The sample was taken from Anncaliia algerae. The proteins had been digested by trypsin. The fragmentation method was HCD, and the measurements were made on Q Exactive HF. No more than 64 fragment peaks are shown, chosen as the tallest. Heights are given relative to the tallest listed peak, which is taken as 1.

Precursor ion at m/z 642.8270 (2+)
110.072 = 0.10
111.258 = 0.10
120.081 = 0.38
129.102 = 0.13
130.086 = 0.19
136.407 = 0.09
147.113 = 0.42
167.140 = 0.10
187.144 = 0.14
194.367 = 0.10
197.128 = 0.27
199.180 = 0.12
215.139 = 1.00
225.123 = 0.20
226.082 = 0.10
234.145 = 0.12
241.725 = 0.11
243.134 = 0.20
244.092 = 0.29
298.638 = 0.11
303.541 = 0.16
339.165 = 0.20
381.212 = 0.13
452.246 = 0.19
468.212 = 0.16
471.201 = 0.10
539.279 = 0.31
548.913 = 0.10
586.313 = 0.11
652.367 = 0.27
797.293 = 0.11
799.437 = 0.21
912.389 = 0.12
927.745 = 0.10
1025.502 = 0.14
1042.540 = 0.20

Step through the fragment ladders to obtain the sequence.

The neutral mass of the precursor (m/z 642.8270, 2+) is 1283.639 Da.

y ions: C-terminus first, starting mass water plus a proton (19.018):
y1 147.113: +128.095 = K
y2 234.145: +87.032 = S
y3 381.212: +147.067 = F
y4 452.246: +71.034 = A
y5 539.279: +87.033 = S
y6 652.367: +113.088 = L/I
y7 799.437: +147.070 = F
Taking the last y ion from MH+ leaves 485.21 = an open gap

These steps get as far as [485.21]FLSAFSK, leaving the gaps open. Any L could be I.

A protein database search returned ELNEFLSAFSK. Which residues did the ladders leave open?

485.21 = ELNE (calculated 485.212)
Its calculated mass is 1283.640 Da, and the precursor gives 1283.639.

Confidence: almost certain, 99%
Peak assignments: y1 +K 147.113, y2 +S 234.145, y3 +F 381.212, y4 +A 452.246, y5 +S 539.279, y6 +L 652.367, y7 +F 799.437, b2 +EL 243.134, y1-H2O 129.102, y1-NH3 130.086, y9-NH3 1025.502, b2-H2O 225.123, b3-H2O 339.165, b4-H2O 468.212, a2 215.139, internal NE-H2O 226.082, internal NE 244.092, imm F 120.081